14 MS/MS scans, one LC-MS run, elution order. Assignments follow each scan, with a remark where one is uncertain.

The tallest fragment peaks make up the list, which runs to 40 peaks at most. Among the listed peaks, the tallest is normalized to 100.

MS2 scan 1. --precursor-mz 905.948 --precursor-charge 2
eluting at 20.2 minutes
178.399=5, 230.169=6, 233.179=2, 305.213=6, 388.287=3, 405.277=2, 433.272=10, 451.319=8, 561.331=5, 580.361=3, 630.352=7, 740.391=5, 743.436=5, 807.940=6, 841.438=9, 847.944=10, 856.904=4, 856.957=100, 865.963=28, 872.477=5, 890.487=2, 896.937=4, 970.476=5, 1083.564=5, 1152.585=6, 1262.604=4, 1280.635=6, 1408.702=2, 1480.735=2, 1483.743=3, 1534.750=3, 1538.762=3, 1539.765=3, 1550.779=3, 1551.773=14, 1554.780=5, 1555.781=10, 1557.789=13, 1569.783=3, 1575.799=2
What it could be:
1. (+304.21)-QQS(+79.97)LETC(+57.02)EK(+304.21)	secure
PTMs: a TMTpro tag on the N-terminus, phosphorylation on S3, carbamidomethylation on C7 and a TMTpro tag on K9; Precursor neutral mass: 1809.881 Da
Fragment ions:
prec-H3PO4²⁺: 856.957
b_1: 433.272
y_4: 841.438
y_1: 451.319
b_3-H3PO4: 630.352
y_7-H3PO4: 1152.585
tag ion: 305.213
y_8-H3PO4: 1280.635
y_6: 1083.564
b_2: 561.331
b_4-H3PO4: 743.436
y_3: 740.391
b_5-H3PO4: 872.477
prec-H2O²⁺: 896.937
b_8-H3PO4: 1262.604
y_2: 580.361
a_1: 405.277

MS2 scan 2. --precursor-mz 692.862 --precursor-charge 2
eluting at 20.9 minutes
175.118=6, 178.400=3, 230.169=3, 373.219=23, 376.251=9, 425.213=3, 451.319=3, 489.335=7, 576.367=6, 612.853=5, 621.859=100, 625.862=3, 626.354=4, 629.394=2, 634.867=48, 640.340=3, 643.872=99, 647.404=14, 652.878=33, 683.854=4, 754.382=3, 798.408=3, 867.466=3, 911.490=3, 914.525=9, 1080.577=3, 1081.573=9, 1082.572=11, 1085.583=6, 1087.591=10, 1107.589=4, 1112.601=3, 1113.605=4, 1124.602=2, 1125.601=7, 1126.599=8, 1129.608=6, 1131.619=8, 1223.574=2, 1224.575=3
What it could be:
1. (+304.21)-AISAPTS(+79.97)PTR	probable
2. (+304.21)-AISAPT(+79.97)SPTR	outside chance
PTMs: a TMTpro tag on the N-terminus and phosphorylation on S7; Precursor neutral mass: 1383.709 Da
Fragment ions under the best match:
prec-H3PO4²⁺: 643.872
y_3: 373.219
b_4: 647.404
b_7-H3PO4: 914.525
b_1: 376.251
b_2: 489.335
y_1: 175.118
b_3: 576.367
prec-H2O²⁺: 683.854
y_8-H3PO4: 798.408
y_9-H3PO4: 911.490
y_6-H3PO4: 640.340
b_4-H2O: 629.394

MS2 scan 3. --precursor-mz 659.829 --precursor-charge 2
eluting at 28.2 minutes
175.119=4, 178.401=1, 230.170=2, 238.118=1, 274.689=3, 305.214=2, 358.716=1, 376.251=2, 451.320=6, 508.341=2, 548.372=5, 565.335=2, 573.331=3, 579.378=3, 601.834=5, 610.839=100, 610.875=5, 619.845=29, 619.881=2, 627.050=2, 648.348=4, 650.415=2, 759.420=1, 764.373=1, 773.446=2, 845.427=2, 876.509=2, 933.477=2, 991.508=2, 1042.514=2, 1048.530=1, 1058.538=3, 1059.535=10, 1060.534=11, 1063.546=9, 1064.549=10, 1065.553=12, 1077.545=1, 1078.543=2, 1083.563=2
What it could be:
1. (+304.21)-AQS(+79.97)SLC(+57.02)LR	probable
PTMs: a TMTpro tag on the N-terminus, phosphorylation on S3 and carbamidomethylation on C6; Precursor neutral mass: 1317.643 Da
Fragment ions:
prec-H3PO4²⁺: 610.839
y_1: 175.119
y_5: 648.348
b_3-H3PO4: 573.331
b_6-H3PO4: 933.477
b_5-H3PO4: 773.446
y_7-H3PO4: 845.427
b_1: 376.251
tag ion: 305.214

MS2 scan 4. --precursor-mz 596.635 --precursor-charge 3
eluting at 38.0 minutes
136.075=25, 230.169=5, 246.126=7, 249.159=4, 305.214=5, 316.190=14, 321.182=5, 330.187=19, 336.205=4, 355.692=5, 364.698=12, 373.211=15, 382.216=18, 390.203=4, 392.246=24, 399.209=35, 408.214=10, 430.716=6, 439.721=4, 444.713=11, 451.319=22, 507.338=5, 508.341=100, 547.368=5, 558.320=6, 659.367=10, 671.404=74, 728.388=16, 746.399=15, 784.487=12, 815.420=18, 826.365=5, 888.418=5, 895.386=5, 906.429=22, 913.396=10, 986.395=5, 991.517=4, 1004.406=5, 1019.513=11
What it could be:
1. (+304.21)-SPS(+79.97)TSC(+57.02)LYGK(+304.21)	probable
2. (+304.21)-SPST(+79.97)SC(+57.02)LYGK(+304.21)	outside chance
PTMs: a TMTpro tag on the N-terminus, phosphorylation on S3, carbamidomethylation on C6 and a TMTpro tag on K10; Precursor neutral mass: 1786.883 Da
Fragment ions under the best match:
y_2: 508.341
y_3: 671.404
immonium Y: 136.075
b_1: 392.246
y_1: 451.319
b_6-H3PO4: 906.429
b_5-H3PO4: 746.399
y_4: 784.487
b_7-H3PO4: 1019.513
b_4-H3PO4: 659.367
b_3-H3PO4: 558.320
b_5-H2O: 826.365
b_6: 1004.406
tag ion: 305.214
b_6-H2O: 986.395
y_3²⁺: 336.205

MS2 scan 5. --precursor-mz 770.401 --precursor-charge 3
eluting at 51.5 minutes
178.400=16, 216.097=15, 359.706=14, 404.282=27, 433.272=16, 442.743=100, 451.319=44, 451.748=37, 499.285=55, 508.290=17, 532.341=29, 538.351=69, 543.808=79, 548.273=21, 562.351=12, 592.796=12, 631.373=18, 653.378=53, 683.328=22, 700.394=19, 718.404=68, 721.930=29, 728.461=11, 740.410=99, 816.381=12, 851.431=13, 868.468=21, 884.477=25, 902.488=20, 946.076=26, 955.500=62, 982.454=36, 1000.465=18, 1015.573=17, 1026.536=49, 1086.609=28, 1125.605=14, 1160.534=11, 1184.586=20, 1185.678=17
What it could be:
1. (+304.21)-VSAS(+79.97)SPSLAVASQSDSK(+304.21)	uncertain
2. (+304.21)-VSASS(+79.97)PSLAVASQSDSK(+304.21)	uncertain
Precursor neutral mass: 2308.181 Da
Fragment ions under the best match:
y_4: 740.410
y_2: 538.351
b_5-H3PO4: 718.404
y_6: 955.500
y_3: 653.378
y_7: 1026.536
y_1: 451.319
b_7-H2O: 982.454
b_9-H3PO4: 1086.609
b_1: 404.282
y_5: 868.468
b_9: 1184.586
b_7-H3PO4: 902.488
b_4-H3PO4: 631.373
b_7: 1000.465
b_8-H3PO4: 1015.573
b_10-H3PO4: 1185.678
int(SQ): 216.097
y_8: 1125.605
b_5: 816.381
b_3: 562.351

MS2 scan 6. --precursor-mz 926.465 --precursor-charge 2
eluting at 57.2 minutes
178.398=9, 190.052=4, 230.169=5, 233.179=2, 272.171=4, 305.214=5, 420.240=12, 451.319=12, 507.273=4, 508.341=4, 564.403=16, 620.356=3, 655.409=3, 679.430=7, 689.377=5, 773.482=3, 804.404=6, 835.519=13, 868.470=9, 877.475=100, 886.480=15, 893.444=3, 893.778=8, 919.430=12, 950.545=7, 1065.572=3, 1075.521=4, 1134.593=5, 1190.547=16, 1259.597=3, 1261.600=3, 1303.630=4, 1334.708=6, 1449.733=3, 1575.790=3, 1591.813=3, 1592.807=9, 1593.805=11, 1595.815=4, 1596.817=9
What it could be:
1. (+304.21)-DSLS(+79.97)DDGVDLK(+304.21)	secure
PTMs: a TMTpro tag on the N-terminus, phosphorylation on S4 and a TMTpro tag on K11; Precursor neutral mass: 1850.915 Da
Fragment ions:
prec-H3PO4²⁺: 877.475
b_9-H3PO4: 1190.547
y_2: 564.403
y_5: 835.519
y_1: 451.319
b_1: 420.240
b_6-H3PO4: 919.430
y_6: 950.545
y_3: 679.430
b_5-H3PO4: 804.404
y_10-H3PO4: 1334.708
y_8-H3PO4: 1134.593
tag ion: 305.214
b_4-H3PO4: 689.377
b_2: 507.273
b_10-H3PO4: 1303.630
b_8-H3PO4: 1075.521
b_3: 620.356
y_7: 1065.572

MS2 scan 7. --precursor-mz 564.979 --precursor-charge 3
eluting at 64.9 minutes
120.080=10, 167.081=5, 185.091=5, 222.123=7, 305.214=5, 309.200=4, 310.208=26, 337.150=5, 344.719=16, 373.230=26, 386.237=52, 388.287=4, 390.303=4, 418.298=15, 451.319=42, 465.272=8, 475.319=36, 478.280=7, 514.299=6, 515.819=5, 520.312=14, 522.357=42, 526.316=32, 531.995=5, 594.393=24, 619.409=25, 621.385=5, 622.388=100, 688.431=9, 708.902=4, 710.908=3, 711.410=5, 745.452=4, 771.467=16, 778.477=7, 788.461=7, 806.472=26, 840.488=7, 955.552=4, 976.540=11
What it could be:
1. (+304.21)-IGFPSTS(+79.97)PAK(+304.21)	secure
PTMs: a TMTpro tag on the N-terminus, phosphorylation on S7 and a TMTpro tag on K10; Precursor neutral mass: 1691.915 Da
Fragment ions:
b_3: 622.388
y_2: 522.357
y_1: 451.319
b_2: 475.319
b_5: 806.472
y_3²⁺: 310.208
y_3: 619.409
a_3: 594.393
y_4-H3PO4²⁺: 344.719
b_1: 418.298
b_7-H3PO4: 976.540
immonium F: 120.080
y_4-H3PO4: 688.431
b_5-H2O: 788.461
a_5: 778.477
int(PS-H2O): 167.081
int(PS): 185.091
tag ion: 305.214
a_1: 390.303

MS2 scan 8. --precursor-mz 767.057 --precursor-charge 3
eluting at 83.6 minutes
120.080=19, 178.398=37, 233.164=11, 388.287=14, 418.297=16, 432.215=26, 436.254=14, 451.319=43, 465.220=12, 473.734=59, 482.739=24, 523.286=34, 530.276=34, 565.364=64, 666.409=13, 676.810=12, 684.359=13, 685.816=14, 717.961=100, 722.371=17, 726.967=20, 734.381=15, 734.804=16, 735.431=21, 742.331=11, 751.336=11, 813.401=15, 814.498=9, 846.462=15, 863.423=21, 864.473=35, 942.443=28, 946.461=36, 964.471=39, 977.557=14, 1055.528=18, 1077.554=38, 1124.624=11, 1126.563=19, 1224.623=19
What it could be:
1. (+304.21)-MSPNETLFLES(+79.97)TNK(+304.21)	secure
PTMs: a TMTpro tag on the N-terminus, phosphorylation on S11 and a TMTpro tag on K14; Precursor neutral mass: 2298.149 Da
Fragment ions:
y_2: 565.364
y_1: 451.319
b_6: 964.471
b_7: 1077.554
b_6-H2O: 946.461
y_5-H3PO4: 864.473
b_2: 523.286
y_4-H3PO4: 735.431
b_5: 863.423
immonium F: 120.080
b_8: 1224.623
b_4: 734.381
b_1: 436.254
y_6-H3PO4: 977.557
y_3: 666.409
y_7-H3PO4: 1124.624

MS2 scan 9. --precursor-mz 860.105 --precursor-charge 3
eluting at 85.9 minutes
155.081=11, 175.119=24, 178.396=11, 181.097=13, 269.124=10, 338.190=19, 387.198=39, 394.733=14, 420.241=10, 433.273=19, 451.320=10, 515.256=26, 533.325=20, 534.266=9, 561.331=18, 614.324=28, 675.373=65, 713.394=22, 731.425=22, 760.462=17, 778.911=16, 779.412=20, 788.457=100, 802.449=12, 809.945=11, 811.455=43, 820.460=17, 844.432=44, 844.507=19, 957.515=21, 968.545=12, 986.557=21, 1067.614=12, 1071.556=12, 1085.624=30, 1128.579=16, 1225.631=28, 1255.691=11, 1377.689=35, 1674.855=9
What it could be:
1. (+304.21)-QQNLPTVTS(+79.97)PGNLMVVQPDR	probable
2. (+304.21)-QQNLPTVT(+79.97)SPGNLMVVQPDR	outside chance
PTMs: a TMTpro tag on the N-terminus and phosphorylation on S9; Precursor neutral mass: 2577.293 Da
Fragment ions under the best match:
b_4: 788.457
b_3: 675.373
y_7: 844.432
y_3: 387.198
b_7: 1085.624
y_5: 614.324
y_11: 1225.631
y_4: 515.256
y_1: 175.119
y_6: 713.394
b_6: 986.557
y_8: 957.515
b_1: 433.273
b_2: 561.331
a_4: 760.462
y_10: 1128.579
y_9: 1071.556
b_7-H2O: 1067.614
b_6-H2O: 968.545
int(PG): 155.081
b_9-H3PO4: 1255.691
int(PGN): 269.124

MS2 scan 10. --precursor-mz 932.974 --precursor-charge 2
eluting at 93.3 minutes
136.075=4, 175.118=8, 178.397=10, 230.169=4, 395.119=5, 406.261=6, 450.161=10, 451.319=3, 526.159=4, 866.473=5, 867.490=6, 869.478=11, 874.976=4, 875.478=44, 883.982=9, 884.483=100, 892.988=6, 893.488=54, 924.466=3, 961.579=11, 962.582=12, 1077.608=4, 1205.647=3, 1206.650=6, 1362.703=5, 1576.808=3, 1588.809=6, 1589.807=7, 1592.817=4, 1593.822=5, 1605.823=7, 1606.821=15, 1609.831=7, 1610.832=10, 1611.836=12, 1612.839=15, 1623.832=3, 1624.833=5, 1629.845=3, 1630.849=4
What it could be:
1. (+304.21)-TSS(+79.97)EDNLYLAVLR	uncertain
2. (+304.21)-TS(+79.97)SEDNLYLAVLR	outside chance
Precursor neutral mass: 1863.933 Da
Fragment ions under the best match:
y_8 isotope: 962.582
y_8: 961.579
prec-H3PO4²⁺: 883.982
y_1: 175.118
b_1: 406.261
immonium Y: 136.075
prec-NH3²⁺: 924.466
y_10: 1205.647

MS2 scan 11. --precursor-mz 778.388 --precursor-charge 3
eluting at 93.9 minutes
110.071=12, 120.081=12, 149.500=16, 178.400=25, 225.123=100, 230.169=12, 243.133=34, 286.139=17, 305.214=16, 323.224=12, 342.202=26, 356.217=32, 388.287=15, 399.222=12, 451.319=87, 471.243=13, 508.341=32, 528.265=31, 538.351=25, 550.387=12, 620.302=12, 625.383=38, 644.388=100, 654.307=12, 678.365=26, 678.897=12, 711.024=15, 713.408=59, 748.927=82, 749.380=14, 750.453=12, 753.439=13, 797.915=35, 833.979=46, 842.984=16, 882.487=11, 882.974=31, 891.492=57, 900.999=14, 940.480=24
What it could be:
1. (+42.01)-SLLDGLAS(+79.97)S(+79.97)PRAPLQSSK(+304.21)	secure
PTMs: acetylation on the N-terminus, phosphorylation on S8, phosphorylation on S9 and a TMTpro tag on K18; Precursor neutral mass: 2332.142 Da
Fragment ions:
b_2-H2O: 225.123
y_9²⁺: 644.388
y_1: 451.319
y_3: 625.383
y_12-H3PO4²⁺: 797.915
b_2: 243.133
b_3: 356.217
y_14-H3PO4²⁺: 882.974
b_5: 528.265
int(LLD): 342.202
y_2: 538.351
y_15-H3PO4²⁺: 940.480
int(LDG): 286.139
tag ion: 305.214
y_4: 753.439
b_4: 471.243
y_10-H3PO4²⁺: 678.897
int(LLDG): 399.222

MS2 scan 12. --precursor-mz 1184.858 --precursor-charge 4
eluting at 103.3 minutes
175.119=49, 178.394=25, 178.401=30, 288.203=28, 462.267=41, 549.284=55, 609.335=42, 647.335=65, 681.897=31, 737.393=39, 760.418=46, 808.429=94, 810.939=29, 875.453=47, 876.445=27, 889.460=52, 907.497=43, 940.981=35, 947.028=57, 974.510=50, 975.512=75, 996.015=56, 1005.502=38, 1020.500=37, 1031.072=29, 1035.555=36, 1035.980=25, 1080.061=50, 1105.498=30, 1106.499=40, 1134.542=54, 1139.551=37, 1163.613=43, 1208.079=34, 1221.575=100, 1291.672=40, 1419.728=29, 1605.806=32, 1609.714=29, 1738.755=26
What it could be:
1. (+304.21)-K(+304.21)QSVNIS(+79.97)LSGC(+57.02)QPAPEGYSPTLQWQQQQVAQFSTVR	uncertain
2. (+304.21)-K(+304.21)QS(+79.97)VNISLSGC(+57.02)QPAPEGYSPTLQWQQQQVAQFSTVR	outside chance
3. (+304.21)-K(+304.21)QSVNISLS(+79.97)GC(+57.02)QPAPEGYSPTLQWQQQQVAQFSTVR	outside chance
Precursor neutral mass: 4735.403 Da
Fragment ions under the best match:
y_7: 808.429
b_12-H3PO4²⁺: 947.028
b_12²⁺: 996.015
y_16²⁺: 974.510
b_14²⁺: 1080.061
y_1: 175.119
y_10: 1163.613
y_8: 907.497
y_5: 609.335
y_4: 462.267
y_11: 1291.672
y_6: 737.393
y_9: 1035.555
y_13: 1605.806
y_12: 1419.728
b_14-H3PO4²⁺: 1031.072

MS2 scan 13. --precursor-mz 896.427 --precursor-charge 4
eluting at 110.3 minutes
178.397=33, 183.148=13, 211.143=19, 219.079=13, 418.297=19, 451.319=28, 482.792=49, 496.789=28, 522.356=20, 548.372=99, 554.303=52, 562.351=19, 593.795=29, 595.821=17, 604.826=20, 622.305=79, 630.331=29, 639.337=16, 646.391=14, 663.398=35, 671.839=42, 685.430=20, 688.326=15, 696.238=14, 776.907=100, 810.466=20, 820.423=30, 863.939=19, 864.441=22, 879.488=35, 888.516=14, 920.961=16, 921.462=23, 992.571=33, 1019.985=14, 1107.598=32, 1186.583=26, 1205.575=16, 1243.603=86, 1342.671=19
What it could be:
1. (+304.21)-LGSTFS(+79.97)LDTSMSMNSSPLVGPEC(+57.02)DHPK(+304.21)	secure
PTMs: a TMTpro tag on the N-terminus, phosphorylation on S6, carbamidomethylation on C23 and a TMTpro tag on K27; Precursor neutral mass: 3581.679 Da
Fragment ions:
y_11²⁺: 776.907
y_2: 548.372
y_8: 1243.603
y_8²⁺: 622.305
y_9²⁺: 671.839
b_4: 663.398
b_6-H3PO4: 879.488
b_7-H3PO4: 992.571
b_8-H3PO4: 1107.598
y_12²⁺: 820.423
y_7²⁺: 593.795
y_1: 451.319
y_7: 1186.583
y_14²⁺ isotope: 921.462
y_13²⁺ isotope: 864.441
b_5: 810.466
y_3: 685.430
b_1: 418.297
b_3: 562.351
y_13²⁺: 863.939
int(PL): 211.143
y_9: 1342.671
y_14²⁺: 920.961
b_8: 1205.575
int(PL-CO): 183.148
int(SM): 219.079

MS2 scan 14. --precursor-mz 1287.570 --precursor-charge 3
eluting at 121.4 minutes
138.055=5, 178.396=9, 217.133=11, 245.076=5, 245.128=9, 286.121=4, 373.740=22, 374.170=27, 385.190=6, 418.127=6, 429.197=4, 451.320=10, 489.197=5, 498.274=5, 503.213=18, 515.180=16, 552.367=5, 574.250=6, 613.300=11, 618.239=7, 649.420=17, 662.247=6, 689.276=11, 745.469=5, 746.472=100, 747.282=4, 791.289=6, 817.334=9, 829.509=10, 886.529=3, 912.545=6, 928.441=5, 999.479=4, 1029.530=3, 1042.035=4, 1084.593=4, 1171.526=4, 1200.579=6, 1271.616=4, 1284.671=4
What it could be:
1. (+42.01)-MEDPFEEADQPTTEPGMVLDSVEAGDTT(+79.97)PPTK(+304.21)	probable
PTMs: acetylation on the N-terminus, phosphorylation on T28 and a TMTpro tag on K32; Precursor neutral mass: 3859.688 Da
Fragment ions:
y_4: 746.472
int(PFE): 374.170
y_4²⁺: 373.740
int(PFEE): 503.213
y_3: 649.420
b_4: 515.180
int(PGMVLD): 613.300
int(PF-CO): 217.133
int(PFEEAD): 689.276
y_1: 451.320
y_5-H3PO4: 829.509
int(PF): 245.128
int(PGMV): 385.190
b_5: 662.247
b_3: 418.127
y_8: 1200.579
b_6: 791.289
int(PFEEA): 574.250
int(ED): 245.076
y_2: 552.367
int(EDPF): 489.197
int(PGMVL): 498.274
int(PTTE): 429.197
int(PGM): 286.121
y_9: 1271.616

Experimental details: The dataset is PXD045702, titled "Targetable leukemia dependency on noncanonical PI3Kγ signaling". The sample analysed here came from Homo sapiens. The sample: extract: phosphopeptide enrichment (Fe-NTA). Digestion: trypsin. How were the spectra acquired? On Orbitrap Fusion Lumos, using HCD.